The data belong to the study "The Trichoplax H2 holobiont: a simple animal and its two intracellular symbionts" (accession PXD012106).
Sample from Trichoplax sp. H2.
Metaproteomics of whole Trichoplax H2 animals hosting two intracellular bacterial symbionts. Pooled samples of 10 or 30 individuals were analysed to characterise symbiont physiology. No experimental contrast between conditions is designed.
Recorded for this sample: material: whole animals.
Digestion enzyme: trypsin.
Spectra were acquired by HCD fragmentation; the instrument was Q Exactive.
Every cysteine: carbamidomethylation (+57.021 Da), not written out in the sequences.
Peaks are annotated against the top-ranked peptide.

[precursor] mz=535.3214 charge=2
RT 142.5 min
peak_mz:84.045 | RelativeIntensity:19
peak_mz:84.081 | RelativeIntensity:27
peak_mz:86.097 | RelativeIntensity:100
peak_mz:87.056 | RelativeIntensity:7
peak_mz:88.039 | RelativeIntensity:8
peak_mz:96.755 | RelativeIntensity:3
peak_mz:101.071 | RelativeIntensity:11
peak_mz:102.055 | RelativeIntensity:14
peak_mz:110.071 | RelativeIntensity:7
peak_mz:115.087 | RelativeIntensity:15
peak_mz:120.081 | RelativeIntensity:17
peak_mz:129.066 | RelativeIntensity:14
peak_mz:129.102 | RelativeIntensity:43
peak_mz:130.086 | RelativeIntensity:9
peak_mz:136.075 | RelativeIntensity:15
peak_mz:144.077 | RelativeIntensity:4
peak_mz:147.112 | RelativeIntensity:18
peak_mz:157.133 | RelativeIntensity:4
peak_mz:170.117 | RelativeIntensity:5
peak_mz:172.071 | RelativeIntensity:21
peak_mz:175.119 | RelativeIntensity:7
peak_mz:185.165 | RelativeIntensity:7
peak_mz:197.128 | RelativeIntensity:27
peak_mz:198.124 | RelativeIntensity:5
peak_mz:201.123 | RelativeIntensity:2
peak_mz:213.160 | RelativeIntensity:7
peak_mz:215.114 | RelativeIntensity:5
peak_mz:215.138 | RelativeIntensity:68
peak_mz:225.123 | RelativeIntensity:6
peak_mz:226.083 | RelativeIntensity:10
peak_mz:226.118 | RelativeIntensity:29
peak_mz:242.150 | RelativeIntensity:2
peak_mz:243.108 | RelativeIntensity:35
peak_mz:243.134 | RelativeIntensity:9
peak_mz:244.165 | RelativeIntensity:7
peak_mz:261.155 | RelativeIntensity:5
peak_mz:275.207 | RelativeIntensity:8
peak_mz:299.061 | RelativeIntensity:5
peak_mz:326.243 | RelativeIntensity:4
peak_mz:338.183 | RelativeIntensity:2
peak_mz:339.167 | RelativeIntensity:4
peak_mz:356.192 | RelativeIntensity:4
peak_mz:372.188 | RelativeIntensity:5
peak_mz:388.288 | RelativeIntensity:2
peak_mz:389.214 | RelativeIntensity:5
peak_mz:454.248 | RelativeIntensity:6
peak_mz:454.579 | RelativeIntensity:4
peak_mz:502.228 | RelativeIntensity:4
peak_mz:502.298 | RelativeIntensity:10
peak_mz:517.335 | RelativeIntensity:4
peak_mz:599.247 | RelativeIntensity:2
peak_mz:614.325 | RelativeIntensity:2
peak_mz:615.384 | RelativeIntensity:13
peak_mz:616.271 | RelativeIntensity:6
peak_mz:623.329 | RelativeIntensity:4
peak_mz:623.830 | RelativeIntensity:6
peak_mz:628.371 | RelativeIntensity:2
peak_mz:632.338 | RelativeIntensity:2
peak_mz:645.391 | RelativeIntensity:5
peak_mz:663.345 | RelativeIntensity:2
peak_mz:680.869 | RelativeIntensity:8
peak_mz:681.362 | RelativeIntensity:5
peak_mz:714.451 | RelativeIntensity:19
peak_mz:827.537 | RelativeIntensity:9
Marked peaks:
147.112 y1
261.155 y3
389.214 y4
502.298 y5
615.384 y6
714.451 y7
827.537 y8
172.071 b2
243.108 b3
356.192 b4
129.102 y1-H2O
130.086 y1-NH3
372.188 y4-NH3
226.083 b3-NH3
338.183 b4-H2O
339.167 b4-NH3
87.056 a1
144.077 a2
215.114 a3
242.150 GAI internal
326.243 IVL internal
84.045 Imm-Q-NH3
84.081 Imm-K-NH3
86.097 Imm-L/I
101.071 Imm-Q
Candidate: NGAIVLLQGGK 99%
Chemical formula: C47H84N14O14
Calculated mass: 1068.6291 Da
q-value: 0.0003
Protein match: Xaa-Pro dipeptidase (TRIADDRAFT_23568, B3RVN9)
Position in protein: 34-44
Measured neutral mass: 1068.628 Da